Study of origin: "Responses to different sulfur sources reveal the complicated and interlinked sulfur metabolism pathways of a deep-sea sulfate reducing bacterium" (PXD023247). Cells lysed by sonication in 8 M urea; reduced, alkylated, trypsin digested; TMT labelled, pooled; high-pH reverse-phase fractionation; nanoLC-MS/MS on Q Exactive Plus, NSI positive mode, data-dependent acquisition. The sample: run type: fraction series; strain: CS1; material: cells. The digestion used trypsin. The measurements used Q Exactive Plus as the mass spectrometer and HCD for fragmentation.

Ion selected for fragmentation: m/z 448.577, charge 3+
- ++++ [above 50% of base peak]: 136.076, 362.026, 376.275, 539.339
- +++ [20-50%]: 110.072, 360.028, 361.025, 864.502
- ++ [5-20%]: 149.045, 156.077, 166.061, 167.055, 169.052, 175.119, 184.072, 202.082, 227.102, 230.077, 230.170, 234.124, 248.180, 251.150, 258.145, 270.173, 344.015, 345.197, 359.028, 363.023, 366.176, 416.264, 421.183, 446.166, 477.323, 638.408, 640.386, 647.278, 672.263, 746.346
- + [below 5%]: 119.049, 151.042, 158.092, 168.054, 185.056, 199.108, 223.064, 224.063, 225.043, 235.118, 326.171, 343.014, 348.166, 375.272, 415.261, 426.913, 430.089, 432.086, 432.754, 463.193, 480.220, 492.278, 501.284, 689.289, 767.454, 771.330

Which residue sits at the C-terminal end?
Lysine, K.

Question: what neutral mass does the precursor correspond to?
With 1.00728 as the proton mass, (m/z − 1.00728) × 3 = 1342.709 Da.

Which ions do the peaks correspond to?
{"376.275": "y_1 +K[+229.1629]", "539.339": "y_2 +Y", "270.173": "y_2++", "638.408": "y_3 +V", "767.454": "y_4 +E", "864.502": "y_5 +P", "432.754": "y_5++", "501.284": "y_6++ +H", "230.077": "b_2 +ND", "480.220": "b_4 +IH", "492.278": "y_6-H2O++", "463.193": "b_4-NH3", "689.289": "b_6-NH3", "202.082": "a_2", "199.108": "PE-CO internal", "227.102": "PE internal", "235.118": "HP internal", "251.150": "IH internal", "326.171": "PEV internal", "366.176": "DIH internal", "110.072": "H immonium", "136.076": "Y immonium", "230.170": "tag ion"}

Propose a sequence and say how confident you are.
1) NDIHPEVYK[+229.1629] (99%)

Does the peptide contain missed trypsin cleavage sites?
Count: 0.

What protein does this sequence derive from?
Large ribosomal subunit protein bL31 (rpmE, A0A6P1ZBY8), residues 3 to 11.